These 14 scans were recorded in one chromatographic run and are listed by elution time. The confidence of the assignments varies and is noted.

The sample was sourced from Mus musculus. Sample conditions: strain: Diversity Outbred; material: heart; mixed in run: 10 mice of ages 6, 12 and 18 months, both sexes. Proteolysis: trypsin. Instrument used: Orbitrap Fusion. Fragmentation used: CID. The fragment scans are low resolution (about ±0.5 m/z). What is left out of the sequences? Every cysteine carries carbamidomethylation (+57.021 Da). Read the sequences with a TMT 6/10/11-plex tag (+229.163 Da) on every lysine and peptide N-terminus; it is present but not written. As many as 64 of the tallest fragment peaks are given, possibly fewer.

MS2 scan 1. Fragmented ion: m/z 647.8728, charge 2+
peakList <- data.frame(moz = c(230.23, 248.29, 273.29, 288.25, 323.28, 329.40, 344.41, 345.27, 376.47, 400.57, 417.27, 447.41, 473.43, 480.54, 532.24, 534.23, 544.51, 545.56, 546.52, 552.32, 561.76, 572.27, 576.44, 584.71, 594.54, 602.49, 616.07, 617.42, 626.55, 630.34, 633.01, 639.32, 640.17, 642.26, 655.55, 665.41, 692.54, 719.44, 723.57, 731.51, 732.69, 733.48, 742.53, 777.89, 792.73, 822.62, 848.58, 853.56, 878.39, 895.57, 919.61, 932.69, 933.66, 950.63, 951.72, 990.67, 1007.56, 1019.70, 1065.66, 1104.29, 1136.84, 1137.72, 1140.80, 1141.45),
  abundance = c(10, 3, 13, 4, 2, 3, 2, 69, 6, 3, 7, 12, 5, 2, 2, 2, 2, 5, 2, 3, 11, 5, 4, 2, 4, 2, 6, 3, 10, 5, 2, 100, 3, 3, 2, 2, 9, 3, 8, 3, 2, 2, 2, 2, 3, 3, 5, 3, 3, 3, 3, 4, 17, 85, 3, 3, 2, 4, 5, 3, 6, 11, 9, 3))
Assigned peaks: 376.47 = y1; 447.41 = y2; 576.44 = y3; 723.57 = y4; 822.62 = y5; 950.63 = y6; 345.27 = b1; 473.43 = b2; 719.44 = b4; 848.58 = b5; 919.61 = b6; 932.69 = y6-18; 933.66 = y6-17; 544.51 = a3; 639.32 = precursor-18^2; 951.72 = y6 13C
Top candidate: N[Deamidated]QVFEAK (fairly confident, 85%); or NQ[Deamidated]VFEAK (doubtful, 10%)
These differ only in where the modification sits.
Monoisotopic mass: 1293.7334 Da
Explained intensity: 62%

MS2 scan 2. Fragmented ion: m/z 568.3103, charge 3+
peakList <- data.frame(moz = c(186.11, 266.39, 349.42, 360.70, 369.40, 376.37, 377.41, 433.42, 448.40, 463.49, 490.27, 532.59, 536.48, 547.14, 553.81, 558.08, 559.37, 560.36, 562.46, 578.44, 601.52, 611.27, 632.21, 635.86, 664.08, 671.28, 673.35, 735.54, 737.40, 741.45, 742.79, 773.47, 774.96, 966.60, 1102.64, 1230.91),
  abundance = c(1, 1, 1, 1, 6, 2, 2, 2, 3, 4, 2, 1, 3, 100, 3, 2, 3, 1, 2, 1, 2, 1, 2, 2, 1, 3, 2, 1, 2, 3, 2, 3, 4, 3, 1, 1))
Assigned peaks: nothing assigned
Top candidate: not identified

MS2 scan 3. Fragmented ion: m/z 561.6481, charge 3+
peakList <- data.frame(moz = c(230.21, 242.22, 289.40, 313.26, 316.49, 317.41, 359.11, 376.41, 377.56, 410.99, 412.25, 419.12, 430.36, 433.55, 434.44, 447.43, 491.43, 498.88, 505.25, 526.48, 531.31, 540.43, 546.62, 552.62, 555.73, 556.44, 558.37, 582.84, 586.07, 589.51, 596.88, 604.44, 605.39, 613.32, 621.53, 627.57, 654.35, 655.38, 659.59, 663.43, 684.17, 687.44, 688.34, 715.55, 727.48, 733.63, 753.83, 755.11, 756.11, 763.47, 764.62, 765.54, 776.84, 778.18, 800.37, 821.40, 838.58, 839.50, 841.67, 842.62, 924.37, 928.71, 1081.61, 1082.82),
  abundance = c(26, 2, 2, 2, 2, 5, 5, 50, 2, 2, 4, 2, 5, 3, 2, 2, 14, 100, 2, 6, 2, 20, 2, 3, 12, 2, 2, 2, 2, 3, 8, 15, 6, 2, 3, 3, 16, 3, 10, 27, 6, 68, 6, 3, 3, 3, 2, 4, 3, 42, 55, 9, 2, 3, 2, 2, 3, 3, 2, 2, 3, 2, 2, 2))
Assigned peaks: 376.41 = y1; 491.43 = y2; 604.44 = y3; 498.88 = y6^2; 627.57 = y8^2; 684.17 = y9^2; 317.41 = b1; 430.36 = b2; 558.37 = b3; 687.44 = b4; 596.88 = b8^2; 654.35 = b9^2; 412.25 = b2-18; 289.40 = a1; 659.59 = a4; 540.43 = b7^2 or b3-18; 555.73 = precursor-18^3; 377.56 = y1 13C; 605.39 = y3 13C; 688.34 = b4 13C
Top candidate: SIQEIQELDK with a sodium ion in place of a proton (+21.982 Da) (unlocalised) (fairly confident, 90%)

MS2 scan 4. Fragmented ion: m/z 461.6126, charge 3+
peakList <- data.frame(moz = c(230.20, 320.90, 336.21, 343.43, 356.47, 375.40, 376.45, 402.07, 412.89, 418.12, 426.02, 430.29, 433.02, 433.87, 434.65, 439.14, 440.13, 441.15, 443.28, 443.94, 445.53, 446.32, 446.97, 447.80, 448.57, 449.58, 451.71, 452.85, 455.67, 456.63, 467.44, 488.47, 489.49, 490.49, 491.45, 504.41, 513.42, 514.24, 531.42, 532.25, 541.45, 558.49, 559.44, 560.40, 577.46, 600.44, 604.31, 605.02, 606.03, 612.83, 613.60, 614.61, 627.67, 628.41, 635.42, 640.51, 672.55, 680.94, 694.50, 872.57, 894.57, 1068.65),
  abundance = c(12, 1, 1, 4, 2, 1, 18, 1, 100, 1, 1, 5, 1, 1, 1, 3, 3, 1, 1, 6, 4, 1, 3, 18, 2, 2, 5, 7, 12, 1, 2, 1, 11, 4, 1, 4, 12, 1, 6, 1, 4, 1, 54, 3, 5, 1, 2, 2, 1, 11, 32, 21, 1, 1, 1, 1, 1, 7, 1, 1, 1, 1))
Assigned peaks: 376.45 = y1; 489.49 = y2; 356.47 = y4^2; 412.89 = y5^2; 343.43 = b1; 430.29 = b2; 559.44 = b3; 447.80 = b6^2; 504.41 = b7^2; 541.45 = b3-18; 531.42 = a3; 455.67 = precursor-18^3; 490.49 = y2 13C; 560.40 = b3 13C
Top candidate: LSEIAELK with a sodium ion in place of a proton (+21.982 Da) (unlocalised) (fairly confident, 90%)

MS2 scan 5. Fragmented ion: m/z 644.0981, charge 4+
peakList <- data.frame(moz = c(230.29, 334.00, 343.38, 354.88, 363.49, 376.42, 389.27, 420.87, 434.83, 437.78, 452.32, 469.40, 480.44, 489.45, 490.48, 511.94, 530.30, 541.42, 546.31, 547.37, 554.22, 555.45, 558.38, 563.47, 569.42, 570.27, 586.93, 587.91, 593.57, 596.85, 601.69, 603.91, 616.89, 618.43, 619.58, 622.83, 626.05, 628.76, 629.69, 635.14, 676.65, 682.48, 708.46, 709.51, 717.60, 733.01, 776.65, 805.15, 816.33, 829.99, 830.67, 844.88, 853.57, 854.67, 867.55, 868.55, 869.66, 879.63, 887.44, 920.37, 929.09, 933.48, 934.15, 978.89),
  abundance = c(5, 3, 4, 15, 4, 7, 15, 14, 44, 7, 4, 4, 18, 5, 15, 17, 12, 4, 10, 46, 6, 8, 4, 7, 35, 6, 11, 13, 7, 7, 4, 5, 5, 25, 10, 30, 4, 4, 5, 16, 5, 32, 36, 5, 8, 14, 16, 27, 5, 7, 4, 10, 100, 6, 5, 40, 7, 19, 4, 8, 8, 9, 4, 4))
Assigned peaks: 376.42 = y1; 490.48 = y2; 547.37 = y3; 618.43 = y4; 717.60 = y5; 682.48 = y11^2; 733.01 = y12^2; 776.65 = y13^2; 805.15 = y14^2; 853.57 = y15^2; 933.48 = y16^2; 343.38 = b1; 480.44 = b2; 593.57 = b3; 708.46 = b4; 354.88 = b4^2; 868.55 = b5; 434.83 = b5^2; 511.94 = b7^2; 555.45 = b8^2; 829.99 = b13^2; 879.63 = b14^2; 929.09 = b15^2; 530.30 = y3-17; 452.32 = a2; 619.58 = y4 13C; 709.51 = b4 13C; 869.66 = b5 13C
Top candidate: IHLDCPGSTPDTIVVVAGNK with a sodium ion in place of a proton (+21.982 Da); the site is not settled (fairly confident, 90%)

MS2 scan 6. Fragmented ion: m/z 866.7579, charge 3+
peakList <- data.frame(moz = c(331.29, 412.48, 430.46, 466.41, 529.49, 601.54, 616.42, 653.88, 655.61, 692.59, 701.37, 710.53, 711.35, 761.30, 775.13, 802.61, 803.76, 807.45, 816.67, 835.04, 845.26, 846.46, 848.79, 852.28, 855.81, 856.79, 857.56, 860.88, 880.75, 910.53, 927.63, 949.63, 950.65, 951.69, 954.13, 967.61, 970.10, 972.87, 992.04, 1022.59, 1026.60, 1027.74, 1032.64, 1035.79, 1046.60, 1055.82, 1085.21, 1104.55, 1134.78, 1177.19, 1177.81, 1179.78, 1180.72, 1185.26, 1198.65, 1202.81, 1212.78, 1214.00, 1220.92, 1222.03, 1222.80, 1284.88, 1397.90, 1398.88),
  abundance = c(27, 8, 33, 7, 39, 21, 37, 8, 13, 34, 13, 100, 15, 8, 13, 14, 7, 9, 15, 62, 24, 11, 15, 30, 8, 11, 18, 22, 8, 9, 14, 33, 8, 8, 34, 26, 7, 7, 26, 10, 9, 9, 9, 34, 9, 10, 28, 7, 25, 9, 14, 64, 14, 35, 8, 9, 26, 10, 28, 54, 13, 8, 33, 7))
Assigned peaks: 616.42 = y5; 802.61 = y7; 949.63 = y8; 1284.88 = y11; 1397.90 = y12; 910.53 = y16^2; 954.13 = y17^2; 1035.79 = y18^2; 1085.21 = y19^2; 1134.78 = y20^2; 331.29 = b1; 430.46 = b2; 529.49 = b3; 692.59 = b4; 880.75 = b6; 967.61 = b7; 601.54 = b9^2; 701.37 = b11^2; 775.13 = b12^2; 927.63 = b15^2; 992.04 = b16^2; 1177.19 = b19^2; 1212.78 = b20^2; 1032.64 = y9-18; 1026.60 = y18-18^2; 412.48 = b2-18; 816.67 = y14^2 or b13-18^2; 860.88 = precursor-18^3; 803.76 = y7 13C; 950.65 = y8 13C; 1398.88 = y12 13C
Top candidate: TVVYSTSPDISFTFGEQNQAR, carrying a sodium ion in place of a proton (+21.982 Da) at an undetermined site (fairly confident, 90%)

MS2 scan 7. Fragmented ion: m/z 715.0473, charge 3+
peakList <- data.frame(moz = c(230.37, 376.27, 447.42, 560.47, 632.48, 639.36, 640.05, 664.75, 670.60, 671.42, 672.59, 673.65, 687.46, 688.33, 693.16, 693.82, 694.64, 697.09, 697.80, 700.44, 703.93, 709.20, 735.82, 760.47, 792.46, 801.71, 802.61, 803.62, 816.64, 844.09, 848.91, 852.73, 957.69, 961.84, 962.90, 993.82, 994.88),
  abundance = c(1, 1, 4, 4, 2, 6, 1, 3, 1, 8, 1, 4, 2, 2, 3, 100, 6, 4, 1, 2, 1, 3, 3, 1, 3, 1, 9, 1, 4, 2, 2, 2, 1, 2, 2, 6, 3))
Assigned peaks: nothing assigned
Top candidate: unassigned

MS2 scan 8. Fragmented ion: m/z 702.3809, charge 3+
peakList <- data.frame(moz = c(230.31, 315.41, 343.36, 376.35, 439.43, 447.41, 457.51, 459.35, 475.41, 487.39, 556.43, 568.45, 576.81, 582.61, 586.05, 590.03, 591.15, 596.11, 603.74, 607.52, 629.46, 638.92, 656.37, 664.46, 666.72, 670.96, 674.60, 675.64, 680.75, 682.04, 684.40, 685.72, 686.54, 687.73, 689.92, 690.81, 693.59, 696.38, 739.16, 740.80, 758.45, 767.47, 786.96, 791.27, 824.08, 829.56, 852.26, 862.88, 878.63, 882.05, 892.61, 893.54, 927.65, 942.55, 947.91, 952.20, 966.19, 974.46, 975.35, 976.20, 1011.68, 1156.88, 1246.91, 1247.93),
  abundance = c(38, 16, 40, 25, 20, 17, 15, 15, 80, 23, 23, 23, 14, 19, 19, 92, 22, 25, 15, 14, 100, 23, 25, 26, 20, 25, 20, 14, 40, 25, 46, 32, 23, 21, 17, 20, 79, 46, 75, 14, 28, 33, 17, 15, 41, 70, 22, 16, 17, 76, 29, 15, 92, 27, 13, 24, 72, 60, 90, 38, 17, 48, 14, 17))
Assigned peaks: 459.35 = y3; 230.31 = y3^2; 629.46 = y5; 758.45 = y6; 829.56 = y7; 942.55 = y8; 1156.88 = y10; 882.05 = y16^2; 343.36 = b1; 457.51 = b3; 556.43 = b4; 684.40 = b5; 582.61 = b9^2; 674.60 = b11^2; 739.16 = b12^2; 767.47 = b13^2; 824.08 = b14^2; 892.61 = b15^2; 966.19 = b16^2; 439.43 = b3-18; 315.41 = y5^2 or a1; 696.38 = precursor-18^3
Top candidate: IGGVQQDTILAEGLHFR plus a sodium ion in place of a proton (+21.982 Da), site not determined (fairly confident, 90%)

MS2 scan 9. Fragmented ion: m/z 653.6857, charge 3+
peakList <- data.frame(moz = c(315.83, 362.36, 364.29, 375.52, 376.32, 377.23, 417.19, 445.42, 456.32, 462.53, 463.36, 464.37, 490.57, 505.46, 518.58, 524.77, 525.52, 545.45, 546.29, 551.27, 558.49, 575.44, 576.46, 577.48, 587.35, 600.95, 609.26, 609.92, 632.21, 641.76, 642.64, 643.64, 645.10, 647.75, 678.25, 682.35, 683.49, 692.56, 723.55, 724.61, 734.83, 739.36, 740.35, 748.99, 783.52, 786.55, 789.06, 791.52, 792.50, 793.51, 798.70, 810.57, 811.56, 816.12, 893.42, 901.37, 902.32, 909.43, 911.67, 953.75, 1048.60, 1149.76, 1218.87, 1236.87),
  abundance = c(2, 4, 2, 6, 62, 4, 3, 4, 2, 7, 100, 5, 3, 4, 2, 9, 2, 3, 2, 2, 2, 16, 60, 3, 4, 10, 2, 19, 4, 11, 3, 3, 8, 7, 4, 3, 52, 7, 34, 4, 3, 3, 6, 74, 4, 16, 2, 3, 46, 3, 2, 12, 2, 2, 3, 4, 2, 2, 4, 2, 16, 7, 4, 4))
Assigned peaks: 376.32 = y1; 463.36 = y2; 576.46 = y3; 723.55 = y4; 362.36 = y4^2; 810.57 = y5; 911.67 = y6; 456.32 = y6^2; 587.35 = y8^2; 545.45 = b3; 786.55 = b5; 1048.60 = b7; 524.77 = b7^2; 1149.76 = b8; 575.44 = b8^2; 692.56 = b10^2; 748.99 = b11^2; 792.50 = b12^2; 445.42 = y2-18; 558.49 = y3-18; 609.92 = b9-18^2; 683.49 = b10-18^2; 377.23 = y1 13C; 464.37 = y2 13C; 577.48 = y3 13C; 724.61 = y4 13C; 811.56 = y5 13C
Top candidate: EADIQN[Deamidated]FTSFISK (confident, 98%)
Monoisotopic mass: 1958.0403 Da
Explained intensity: 80%

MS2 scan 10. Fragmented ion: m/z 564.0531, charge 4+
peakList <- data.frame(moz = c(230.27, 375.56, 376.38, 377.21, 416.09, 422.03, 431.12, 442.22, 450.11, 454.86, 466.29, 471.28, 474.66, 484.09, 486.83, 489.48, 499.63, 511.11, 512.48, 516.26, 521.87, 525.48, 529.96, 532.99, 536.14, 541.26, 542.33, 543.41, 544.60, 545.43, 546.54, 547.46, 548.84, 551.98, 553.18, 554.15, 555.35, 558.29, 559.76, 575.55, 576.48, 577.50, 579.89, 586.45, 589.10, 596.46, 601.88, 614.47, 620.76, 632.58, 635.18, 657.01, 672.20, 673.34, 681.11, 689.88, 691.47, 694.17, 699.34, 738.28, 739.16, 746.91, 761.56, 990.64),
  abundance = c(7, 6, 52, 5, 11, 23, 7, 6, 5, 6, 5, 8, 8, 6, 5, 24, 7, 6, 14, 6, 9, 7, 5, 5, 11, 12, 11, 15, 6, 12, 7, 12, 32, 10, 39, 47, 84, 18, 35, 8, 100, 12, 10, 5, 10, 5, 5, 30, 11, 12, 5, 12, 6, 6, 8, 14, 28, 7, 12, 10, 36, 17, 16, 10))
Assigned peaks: nothing assigned
Top candidate: no reliable match

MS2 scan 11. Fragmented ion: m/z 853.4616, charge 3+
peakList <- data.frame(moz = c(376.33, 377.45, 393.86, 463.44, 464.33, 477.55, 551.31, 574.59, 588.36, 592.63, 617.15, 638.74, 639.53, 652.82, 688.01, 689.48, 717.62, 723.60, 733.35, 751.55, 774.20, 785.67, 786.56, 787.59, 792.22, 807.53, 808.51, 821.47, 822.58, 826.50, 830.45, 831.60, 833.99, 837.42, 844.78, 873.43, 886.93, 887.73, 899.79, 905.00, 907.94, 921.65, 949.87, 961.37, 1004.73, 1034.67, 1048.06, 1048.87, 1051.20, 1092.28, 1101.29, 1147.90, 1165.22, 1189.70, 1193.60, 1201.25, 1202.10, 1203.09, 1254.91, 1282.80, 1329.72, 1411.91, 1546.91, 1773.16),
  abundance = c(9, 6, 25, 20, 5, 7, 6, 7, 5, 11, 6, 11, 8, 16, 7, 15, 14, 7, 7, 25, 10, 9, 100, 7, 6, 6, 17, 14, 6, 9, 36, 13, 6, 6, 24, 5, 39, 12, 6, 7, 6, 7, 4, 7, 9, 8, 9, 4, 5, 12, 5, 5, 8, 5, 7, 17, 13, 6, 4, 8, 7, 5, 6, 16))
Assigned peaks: nothing assigned
Top candidate: no peptide assigned

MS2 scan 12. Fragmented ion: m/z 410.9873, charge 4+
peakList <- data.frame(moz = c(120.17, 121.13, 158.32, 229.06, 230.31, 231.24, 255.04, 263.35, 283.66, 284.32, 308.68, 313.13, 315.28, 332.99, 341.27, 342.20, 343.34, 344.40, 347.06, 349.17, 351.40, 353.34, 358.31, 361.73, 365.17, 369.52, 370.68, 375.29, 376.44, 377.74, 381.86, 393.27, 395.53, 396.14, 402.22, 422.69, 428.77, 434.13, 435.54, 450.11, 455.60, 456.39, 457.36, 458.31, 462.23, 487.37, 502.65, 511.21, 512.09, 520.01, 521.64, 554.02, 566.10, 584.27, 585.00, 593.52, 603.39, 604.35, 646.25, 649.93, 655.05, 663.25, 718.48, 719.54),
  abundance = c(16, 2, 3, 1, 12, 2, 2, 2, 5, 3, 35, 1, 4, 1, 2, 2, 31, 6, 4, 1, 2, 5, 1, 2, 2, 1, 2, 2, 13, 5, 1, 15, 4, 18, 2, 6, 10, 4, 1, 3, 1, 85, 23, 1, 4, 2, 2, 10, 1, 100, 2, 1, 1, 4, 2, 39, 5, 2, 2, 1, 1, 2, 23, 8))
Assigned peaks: 376.44 = y1; 462.23 = y6^2; 520.01 = y7^2; 593.52 = y8^2; 343.34 = b1; 456.39 = b2; 603.39 = b3; 718.48 = b4; 315.28 = a1; 511.21 = y7-17^2 or y7-18^2; 120.17 = imm(F); 457.36 = b2 13C; 604.35 = b3 13C; 719.54 = b4 13C
Top candidate: ILFDGIPLEK + a calcium ion in place of two protons (+37.947 Da) (site open) (fairly confident, 90%)

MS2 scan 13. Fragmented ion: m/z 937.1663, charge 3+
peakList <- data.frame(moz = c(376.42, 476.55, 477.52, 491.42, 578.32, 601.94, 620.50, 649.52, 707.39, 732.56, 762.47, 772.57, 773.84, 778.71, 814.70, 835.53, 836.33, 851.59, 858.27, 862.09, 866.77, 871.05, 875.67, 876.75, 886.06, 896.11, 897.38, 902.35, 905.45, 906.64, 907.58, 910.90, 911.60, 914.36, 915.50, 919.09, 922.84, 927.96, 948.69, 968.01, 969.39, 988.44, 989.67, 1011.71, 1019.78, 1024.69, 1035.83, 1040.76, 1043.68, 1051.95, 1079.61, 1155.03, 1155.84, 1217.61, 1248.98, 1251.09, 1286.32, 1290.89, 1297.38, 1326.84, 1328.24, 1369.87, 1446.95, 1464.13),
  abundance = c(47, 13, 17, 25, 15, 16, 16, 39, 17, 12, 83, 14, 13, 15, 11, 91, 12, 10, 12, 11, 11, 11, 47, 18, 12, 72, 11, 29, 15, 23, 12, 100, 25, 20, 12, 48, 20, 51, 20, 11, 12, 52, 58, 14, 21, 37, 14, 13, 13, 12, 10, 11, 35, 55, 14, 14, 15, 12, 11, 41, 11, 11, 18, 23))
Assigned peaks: nothing assigned
Top candidate: unassigned

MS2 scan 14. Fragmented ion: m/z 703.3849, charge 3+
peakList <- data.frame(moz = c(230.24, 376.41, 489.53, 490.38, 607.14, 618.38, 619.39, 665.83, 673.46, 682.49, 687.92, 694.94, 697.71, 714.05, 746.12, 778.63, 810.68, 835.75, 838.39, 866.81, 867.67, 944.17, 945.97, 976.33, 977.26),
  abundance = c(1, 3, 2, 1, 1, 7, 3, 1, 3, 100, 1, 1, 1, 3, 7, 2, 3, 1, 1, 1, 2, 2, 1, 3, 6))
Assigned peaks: 376.41 = y1; 489.53 = y2; 618.38 = y3; 810.68 = b13^2
Top candidate: GM[Oxidation]GGAFVLVLYDEIK + a sodium ion in place of a proton (+21.982 Da) (site open) (tentative, 40%); or none of these (tentative, 60%)